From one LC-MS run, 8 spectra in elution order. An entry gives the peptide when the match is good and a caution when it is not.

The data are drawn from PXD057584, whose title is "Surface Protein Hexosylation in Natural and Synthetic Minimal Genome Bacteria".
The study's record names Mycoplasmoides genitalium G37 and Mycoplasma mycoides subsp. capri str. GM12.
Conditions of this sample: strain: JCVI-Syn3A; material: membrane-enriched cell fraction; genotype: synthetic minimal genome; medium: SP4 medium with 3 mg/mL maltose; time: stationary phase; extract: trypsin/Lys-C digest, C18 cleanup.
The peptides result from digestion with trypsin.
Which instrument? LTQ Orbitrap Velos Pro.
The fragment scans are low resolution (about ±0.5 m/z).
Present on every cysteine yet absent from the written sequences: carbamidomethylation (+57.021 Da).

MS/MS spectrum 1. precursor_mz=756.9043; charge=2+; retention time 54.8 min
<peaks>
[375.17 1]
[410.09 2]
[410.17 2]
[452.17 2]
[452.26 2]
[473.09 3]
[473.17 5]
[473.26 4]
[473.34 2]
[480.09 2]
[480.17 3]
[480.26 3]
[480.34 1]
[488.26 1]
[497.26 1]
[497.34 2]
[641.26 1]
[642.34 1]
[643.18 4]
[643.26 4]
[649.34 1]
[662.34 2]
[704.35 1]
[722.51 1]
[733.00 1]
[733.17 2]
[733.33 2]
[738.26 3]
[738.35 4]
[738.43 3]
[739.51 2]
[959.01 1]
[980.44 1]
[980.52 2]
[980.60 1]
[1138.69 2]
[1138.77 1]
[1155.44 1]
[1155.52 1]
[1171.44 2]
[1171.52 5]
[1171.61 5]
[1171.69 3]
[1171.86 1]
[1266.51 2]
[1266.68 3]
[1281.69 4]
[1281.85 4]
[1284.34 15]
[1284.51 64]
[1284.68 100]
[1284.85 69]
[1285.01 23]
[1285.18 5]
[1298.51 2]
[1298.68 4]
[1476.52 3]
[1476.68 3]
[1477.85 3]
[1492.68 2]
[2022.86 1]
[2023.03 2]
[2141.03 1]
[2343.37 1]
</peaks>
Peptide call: none found
Measured neutral mass: 1511.794 Da

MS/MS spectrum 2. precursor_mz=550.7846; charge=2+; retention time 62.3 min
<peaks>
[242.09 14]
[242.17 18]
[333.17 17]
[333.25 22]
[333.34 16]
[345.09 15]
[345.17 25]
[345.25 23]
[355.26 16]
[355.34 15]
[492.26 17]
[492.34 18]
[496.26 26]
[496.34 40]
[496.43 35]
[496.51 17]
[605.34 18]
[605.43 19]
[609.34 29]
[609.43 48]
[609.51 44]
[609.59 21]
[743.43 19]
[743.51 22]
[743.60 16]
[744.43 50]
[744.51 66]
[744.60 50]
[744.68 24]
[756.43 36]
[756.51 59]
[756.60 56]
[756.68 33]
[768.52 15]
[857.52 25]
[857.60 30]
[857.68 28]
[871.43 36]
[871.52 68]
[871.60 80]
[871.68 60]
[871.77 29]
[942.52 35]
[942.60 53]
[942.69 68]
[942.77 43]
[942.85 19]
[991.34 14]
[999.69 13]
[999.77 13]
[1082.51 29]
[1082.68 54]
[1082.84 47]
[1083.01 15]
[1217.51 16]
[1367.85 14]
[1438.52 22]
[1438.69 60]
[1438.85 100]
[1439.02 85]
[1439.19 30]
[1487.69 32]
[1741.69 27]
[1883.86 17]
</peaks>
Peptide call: TGADFIYSVK (probable, 90%)
Modifications: none
Bonds covered: 7 of 9
Measured neutral mass: 1099.555 Da
Peak assignments: y3 (333.25), y4 (496.34), y5 (609.43), y6 (756.51), y7 (871.60), y8 (942.69), y9 (999.77), b4 (345.17), b5 (492.34), b6 (605.43), b7 (768.52)

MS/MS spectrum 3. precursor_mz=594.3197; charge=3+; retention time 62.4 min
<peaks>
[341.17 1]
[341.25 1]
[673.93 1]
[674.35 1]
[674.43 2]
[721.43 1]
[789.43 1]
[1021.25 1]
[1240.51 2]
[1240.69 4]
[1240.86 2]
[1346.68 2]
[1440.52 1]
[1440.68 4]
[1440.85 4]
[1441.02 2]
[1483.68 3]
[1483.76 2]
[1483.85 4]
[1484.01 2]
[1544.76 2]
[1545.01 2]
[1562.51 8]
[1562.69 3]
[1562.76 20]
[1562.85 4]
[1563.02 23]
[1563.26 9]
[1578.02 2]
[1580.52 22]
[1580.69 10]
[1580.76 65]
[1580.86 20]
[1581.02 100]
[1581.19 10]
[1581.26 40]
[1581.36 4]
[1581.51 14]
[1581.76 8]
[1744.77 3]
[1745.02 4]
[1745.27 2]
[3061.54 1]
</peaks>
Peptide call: SLPHVNIGTIGHVDHGK (probable, 90%)
Modifications: none
Bonds covered: 5 of 16
Measured neutral mass: 1779.937 Da
Peak assignments: y3 (341.17), y13 (1346.68), y14 (1483.85), y15 (1581.02), b14 (1440.85), b15 (1578.02), y15-H2O (1563.02)

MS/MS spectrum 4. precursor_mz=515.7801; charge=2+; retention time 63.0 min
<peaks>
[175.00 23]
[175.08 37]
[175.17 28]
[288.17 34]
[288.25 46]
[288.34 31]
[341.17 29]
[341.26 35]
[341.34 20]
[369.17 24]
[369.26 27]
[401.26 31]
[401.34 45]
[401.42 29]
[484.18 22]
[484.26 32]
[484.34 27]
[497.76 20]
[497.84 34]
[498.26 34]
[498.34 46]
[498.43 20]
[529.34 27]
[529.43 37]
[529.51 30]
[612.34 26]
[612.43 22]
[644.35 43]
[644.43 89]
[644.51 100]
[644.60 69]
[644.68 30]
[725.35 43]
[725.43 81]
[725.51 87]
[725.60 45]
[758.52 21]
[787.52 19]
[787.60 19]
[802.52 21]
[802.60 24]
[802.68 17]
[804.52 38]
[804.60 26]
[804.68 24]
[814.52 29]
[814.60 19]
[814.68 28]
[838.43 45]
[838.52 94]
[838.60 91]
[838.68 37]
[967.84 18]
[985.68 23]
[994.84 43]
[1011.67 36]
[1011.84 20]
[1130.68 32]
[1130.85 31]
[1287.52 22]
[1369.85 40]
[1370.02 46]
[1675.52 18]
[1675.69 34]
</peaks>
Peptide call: ESGLDQLIR (probable, 90%)
Modifications: none
Bonds covered: 6 of 8
Measured neutral mass: 1029.546 Da
Peak assignments: y1 (175.08), y2 (288.25), y3 (401.34), y4 (529.43), y5 (644.51), y7 (814.52), b4-H2O (369.26), b5-H2O (484.26), b6-H2O (612.34), b7-H2O (725.43), b8-H2O (838.52)

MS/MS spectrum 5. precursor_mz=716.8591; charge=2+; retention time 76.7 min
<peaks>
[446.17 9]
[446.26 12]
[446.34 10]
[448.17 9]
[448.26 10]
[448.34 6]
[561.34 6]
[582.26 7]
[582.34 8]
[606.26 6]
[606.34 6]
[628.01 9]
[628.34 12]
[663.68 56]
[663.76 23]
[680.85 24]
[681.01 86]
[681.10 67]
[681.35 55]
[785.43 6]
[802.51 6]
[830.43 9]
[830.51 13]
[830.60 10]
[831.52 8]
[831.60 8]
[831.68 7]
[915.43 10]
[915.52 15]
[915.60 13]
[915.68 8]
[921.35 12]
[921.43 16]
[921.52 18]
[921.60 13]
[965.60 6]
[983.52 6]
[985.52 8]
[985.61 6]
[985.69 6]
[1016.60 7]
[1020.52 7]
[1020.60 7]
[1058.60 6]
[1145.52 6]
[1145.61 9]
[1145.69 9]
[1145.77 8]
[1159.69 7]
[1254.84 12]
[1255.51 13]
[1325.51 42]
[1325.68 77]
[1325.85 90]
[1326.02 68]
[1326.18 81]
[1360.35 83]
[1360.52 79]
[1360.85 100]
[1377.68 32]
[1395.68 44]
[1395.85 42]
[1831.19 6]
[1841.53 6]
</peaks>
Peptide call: AIDLVDEACASIR (probable, 90%)
Modifications: only the fixed ones
Bonds covered: 7 of 12
Measured neutral mass: 1431.704 Da
Peak assignments: y4 (446.26), y5 (606.34), y8 (921.52), y9 (1020.52), y12++ (681.35), b10 (1058.60), b11 (1145.61)

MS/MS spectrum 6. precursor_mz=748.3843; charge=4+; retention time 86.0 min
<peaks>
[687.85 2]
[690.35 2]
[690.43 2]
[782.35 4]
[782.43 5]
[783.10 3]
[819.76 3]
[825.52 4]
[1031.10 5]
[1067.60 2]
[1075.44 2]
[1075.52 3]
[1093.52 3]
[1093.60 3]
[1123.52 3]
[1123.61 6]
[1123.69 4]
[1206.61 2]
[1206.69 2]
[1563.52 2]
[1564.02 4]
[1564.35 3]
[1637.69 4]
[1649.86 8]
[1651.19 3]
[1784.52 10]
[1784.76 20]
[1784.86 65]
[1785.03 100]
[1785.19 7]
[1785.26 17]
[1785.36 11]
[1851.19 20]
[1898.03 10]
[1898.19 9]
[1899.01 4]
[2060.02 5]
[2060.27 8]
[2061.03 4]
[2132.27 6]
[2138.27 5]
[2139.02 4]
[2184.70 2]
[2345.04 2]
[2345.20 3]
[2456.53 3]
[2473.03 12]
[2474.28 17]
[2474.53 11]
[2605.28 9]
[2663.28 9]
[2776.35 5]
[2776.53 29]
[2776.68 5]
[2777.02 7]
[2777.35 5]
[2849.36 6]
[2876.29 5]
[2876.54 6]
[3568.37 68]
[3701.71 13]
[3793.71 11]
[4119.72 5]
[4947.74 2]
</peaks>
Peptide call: LTNGMEVNAYIPGEGHNLQEHSVVLIR (probable, 90%)
Modifications: none
Bonds covered: 9 of 26
Measured neutral mass: 2989.508 Da
Peak assignments: y16 (1785.03), y17 (1898.03), y18++ (1031.10), y18+++ (687.85), y19 (2132.27), y20++ (1123.61), y21 (2345.20), y22 (2474.28), y23 (2605.28), y25 (2776.53), b10 (1093.52), b11 (1206.61), b23-H2O (2473.03)

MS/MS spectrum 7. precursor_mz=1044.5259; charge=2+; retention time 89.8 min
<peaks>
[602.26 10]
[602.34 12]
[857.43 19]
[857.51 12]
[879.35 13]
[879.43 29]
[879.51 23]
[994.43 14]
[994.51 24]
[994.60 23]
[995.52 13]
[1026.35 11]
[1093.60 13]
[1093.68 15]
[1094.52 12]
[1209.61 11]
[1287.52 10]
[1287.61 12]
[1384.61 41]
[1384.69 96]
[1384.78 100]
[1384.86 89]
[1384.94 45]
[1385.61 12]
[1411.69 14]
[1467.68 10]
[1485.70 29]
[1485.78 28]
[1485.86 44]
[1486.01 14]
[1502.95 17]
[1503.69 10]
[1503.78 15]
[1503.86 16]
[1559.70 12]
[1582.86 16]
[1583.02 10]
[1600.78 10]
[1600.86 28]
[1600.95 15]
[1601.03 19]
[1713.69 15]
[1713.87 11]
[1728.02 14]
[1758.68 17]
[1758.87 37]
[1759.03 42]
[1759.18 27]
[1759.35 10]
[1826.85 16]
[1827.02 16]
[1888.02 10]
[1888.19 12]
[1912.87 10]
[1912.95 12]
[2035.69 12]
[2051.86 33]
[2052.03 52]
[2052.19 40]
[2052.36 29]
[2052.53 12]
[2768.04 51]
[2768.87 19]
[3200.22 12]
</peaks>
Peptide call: FNIIDTPGHVDFTVEVER (confident, 99%)
Modifications: none
Bonds covered: 9 of 17
Measured neutral mass: 2087.037 Da
Peak assignments: y7 (879.43), y8 (994.51), y9 (1093.68), y11 (1287.61), y12 (1384.78), y13 (1485.86), y14 (1600.86), y15 (1713.69), y15++ (857.43), y16 (1826.85), b11 (1209.61), y13-H2O (1467.68), y14-H2O (1582.86)

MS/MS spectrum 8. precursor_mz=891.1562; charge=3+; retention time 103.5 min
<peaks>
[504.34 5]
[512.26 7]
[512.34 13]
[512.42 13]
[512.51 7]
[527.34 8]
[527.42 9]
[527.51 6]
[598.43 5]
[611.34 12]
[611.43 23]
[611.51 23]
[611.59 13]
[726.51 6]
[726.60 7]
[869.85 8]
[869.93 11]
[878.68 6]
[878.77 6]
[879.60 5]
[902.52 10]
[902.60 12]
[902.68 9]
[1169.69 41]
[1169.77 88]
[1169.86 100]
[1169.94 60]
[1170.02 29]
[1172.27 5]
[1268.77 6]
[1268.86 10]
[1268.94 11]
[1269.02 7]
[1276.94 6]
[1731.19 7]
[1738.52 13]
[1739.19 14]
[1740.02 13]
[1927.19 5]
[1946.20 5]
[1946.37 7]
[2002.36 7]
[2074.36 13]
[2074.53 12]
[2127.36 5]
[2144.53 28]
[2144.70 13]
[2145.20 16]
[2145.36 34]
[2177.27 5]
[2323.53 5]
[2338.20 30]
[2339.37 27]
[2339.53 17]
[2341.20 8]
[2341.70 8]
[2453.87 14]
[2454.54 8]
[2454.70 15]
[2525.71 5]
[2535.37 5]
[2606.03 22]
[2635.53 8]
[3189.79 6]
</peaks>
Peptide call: unidentified
Measured neutral mass: 2670.447 Da